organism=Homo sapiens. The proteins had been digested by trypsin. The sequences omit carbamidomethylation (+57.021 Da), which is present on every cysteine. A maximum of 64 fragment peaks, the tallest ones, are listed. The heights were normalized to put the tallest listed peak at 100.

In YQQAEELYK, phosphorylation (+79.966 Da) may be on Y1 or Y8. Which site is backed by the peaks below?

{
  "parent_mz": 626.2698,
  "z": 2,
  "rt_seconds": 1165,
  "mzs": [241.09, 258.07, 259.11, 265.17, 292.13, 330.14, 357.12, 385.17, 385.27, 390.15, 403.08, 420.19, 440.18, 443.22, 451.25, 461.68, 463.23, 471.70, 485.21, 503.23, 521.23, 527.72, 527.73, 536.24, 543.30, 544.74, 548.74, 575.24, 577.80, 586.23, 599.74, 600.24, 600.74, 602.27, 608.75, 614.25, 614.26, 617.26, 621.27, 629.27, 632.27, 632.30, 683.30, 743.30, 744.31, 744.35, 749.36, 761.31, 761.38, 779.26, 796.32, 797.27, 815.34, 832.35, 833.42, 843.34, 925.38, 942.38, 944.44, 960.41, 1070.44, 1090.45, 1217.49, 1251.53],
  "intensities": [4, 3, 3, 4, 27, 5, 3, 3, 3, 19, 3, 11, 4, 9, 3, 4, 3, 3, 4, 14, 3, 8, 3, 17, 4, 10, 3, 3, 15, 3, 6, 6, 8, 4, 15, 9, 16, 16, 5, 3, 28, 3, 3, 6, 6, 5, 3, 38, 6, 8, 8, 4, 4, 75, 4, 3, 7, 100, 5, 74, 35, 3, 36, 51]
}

The residue carrying it is Y8: YQQAEELY[+79.9663]K. Checked against y5 at 761.31, y6 at 832.35 and y7 at 960.41: Y8 fits, no fit for Y1.

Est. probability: 0.99
Peak annotations: y7-H2O at 942.38, y6 at 832.35, y7 at 960.41, precursor at 1251.53, y5 at 761.31, y8-H2O at 1070.44, y4 at 632.27, b2 at 292.13, y2 at 390.15, precursor-H2O++ at 617.26, y3 at 503.23, b3 at 420.19, y8++ at 544.74, y4-H2O at 614.25, int AEEL at 443.22, y5-H2O at 743.30, y3-H2O at 485.21, b5-H2O at 602.27, y7-H2O++ at 471.70